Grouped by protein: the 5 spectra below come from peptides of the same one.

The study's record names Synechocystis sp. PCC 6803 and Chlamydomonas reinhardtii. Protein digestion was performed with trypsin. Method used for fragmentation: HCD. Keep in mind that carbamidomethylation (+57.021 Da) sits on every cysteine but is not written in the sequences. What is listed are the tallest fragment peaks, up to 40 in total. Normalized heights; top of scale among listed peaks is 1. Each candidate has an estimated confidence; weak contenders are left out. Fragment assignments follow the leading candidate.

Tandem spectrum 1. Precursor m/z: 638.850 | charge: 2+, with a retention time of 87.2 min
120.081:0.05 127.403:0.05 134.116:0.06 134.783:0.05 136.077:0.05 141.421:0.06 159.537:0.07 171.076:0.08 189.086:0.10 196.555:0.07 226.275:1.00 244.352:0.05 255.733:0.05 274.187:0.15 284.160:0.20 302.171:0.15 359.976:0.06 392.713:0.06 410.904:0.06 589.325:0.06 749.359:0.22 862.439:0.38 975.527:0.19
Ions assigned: [(274.19, "y2+ +VR"), (589.33, "y5+ +LSD"), (749.36, "y6+ +C"), (862.44, "y7+ +L"), (975.53, "y8+ +I"), (189.09, "b2+ +TS"), (302.17, "b3+ +L"), (171.08, "b2-H2O+"), (284.16, "b3-H2O+")]
Proposed peptide: TSLILCLSDVR
Confidence in the match: secure
Could also be: none

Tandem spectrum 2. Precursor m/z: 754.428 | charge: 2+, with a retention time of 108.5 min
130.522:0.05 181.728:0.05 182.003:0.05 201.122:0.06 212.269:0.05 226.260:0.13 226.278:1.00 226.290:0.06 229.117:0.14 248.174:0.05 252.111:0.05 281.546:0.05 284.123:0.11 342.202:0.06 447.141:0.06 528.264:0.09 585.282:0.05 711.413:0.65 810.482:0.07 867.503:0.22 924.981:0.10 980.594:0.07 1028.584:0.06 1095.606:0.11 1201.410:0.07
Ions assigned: [(711.41, "y7+"), (810.48, "y8+ +V"), (867.50, "y9+ +G"), (980.59, "y10+ +L"), (1095.61, "y11+ +D"), (229.12, "b2+ +DL"), (342.20, "b3+ +L"), (528.26, "b5+ +AD"), (201.12, "a2+")]
Proposed peptide: DLLADLGVPAPTAVR
Confidence in the match: secure
Could also be: none

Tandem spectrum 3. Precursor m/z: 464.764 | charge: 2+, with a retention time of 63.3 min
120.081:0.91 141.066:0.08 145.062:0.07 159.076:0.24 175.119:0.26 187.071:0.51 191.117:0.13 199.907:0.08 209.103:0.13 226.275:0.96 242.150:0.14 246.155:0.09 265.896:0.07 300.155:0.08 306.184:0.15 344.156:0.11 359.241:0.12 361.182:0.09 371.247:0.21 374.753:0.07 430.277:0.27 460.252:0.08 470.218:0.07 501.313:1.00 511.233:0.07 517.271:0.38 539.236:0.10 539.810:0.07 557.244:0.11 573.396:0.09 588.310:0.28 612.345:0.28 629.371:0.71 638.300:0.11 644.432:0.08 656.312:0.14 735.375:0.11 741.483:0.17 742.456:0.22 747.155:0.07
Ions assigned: [(175.12, "y1+ +R"), (246.16, "y2+ +A"), (359.24, "y3+ +L"), (430.28, "y4+ +A"), (501.31, "y5+ +A"), (629.37, "y6+ +Q"), (742.46, "y7+ +L"), (187.07, "b2+ +DA"), (300.16, "b3+ +L"), (612.35, "y6-NH3+"), (159.08, "a2+"), (242.15, "LQ internal")]
Proposed peptide: DALQAALAR
Confidence in the match: secure
Could also be: none

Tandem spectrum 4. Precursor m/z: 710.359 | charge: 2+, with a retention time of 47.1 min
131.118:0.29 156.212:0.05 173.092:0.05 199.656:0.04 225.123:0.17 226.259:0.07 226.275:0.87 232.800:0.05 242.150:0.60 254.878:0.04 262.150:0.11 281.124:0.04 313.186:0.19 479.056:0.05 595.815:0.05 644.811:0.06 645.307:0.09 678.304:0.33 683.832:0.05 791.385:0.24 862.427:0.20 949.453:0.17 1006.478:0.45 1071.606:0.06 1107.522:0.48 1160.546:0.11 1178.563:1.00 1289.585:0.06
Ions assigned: [(262.15, "y2+ +SR"), (678.30, "y6+"), (791.39, "y7+ +L"), (862.43, "y8+ +A"), (949.45, "y9+ +S"), (1006.48, "y10+ +G"), (1107.52, "y11+ +T"), (1178.56, "y12+ +A"), (242.15, "b2+ +LQ"), (313.19, "b3+ +A"), (1160.55, "y12-H2O+"), (1289.59, "y13-NH3+"), (644.81, "y13-H2O++"), (645.31, "y13-NH3++"), (225.12, "b2-NH3+"), (173.09, "AT internal")]
Proposed peptide: LQATGSALSEAESR
Confidence in the match: secure
Could also be: none

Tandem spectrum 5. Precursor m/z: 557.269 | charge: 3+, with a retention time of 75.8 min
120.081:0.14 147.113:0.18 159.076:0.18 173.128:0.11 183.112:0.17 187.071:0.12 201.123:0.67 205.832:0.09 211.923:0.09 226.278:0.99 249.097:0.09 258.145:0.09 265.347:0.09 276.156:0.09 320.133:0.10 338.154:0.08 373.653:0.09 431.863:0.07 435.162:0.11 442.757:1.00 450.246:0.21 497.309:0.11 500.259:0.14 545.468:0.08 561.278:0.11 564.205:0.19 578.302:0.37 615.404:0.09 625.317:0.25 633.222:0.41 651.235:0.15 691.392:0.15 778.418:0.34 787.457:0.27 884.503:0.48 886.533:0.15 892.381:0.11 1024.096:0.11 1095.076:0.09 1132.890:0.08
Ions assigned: [(450.25, "y4+"), (578.30, "y5+ +Q"), (691.39, "y6+ +L"), (778.42, "y7+ +S"), (249.10, "b2+ +[-17.0265]-QH"), (320.13, "b3+ +A"), (435.16, "b4+ +D"), (564.21, "b5+ +E"), (651.24, "b6+ +S"), (892.38, "b8+ +LQ"), (561.28, "y5-NH3+"), (633.22, "b6-H2O+"), (373.65, "b7-H2O++"), (120.08, "immonium F")]
Proposed peptide: [-17.0265]-QHADESLQSLQFGAR
Confidence in the match: secure
Could also be: none

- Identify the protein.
  Kinesin motor domain-containing protein (CHLRE_13g588600v5, A0A2K3D0X3, Chlamydomonas reinhardtii).